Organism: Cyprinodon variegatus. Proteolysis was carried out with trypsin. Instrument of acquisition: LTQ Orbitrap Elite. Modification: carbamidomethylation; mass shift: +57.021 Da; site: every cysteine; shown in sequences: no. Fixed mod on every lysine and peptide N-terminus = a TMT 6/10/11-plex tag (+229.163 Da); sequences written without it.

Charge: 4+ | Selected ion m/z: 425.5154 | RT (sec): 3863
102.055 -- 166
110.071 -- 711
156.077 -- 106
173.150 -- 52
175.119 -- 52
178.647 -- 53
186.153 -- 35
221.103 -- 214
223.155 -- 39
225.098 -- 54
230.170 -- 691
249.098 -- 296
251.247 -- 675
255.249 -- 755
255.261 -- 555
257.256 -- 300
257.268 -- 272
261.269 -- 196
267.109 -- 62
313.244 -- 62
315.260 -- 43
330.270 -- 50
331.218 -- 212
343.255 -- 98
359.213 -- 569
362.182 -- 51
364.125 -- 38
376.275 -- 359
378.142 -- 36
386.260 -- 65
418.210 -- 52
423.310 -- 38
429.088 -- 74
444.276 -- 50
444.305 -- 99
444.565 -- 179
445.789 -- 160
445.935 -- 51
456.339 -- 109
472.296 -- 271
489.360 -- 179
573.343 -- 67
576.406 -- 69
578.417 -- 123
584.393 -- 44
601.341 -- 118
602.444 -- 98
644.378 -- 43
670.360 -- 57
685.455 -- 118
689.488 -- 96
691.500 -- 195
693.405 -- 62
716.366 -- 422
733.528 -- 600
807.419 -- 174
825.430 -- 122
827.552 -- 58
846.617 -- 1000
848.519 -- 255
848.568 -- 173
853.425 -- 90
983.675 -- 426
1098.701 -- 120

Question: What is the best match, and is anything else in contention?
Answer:
- EIEN(deam)HLKK	0.99

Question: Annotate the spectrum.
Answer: 102.055 immonium E, 110.071 immonium H, 230.170 cleaved tag, 331.218 a1, 359.213 b1, 376.275 y1, 418.210 b5-H2O++, 444.305 a2, 472.296 b2, 573.343 a3, 601.341 b3, 716.366 b4, 733.528 y2, 825.430 a5, 846.617 y3, 853.425 b5, 983.675 y4, 1098.701 y5